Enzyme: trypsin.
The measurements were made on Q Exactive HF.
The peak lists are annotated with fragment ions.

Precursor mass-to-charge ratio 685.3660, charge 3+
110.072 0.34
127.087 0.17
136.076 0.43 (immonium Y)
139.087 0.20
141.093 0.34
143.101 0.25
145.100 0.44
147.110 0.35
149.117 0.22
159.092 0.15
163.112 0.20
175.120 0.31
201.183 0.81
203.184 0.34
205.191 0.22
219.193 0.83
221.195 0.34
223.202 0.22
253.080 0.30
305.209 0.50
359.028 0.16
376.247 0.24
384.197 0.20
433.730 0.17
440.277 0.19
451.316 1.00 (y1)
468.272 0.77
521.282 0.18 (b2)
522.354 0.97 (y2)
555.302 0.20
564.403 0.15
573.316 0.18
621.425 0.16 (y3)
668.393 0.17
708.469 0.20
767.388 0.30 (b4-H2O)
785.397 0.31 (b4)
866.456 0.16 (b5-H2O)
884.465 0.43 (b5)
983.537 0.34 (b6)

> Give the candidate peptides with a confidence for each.
[iTRAQ8plex]-SEYTVVSEM[Oxidation]SVAK[iTRAQ8plex] (prob. 99%)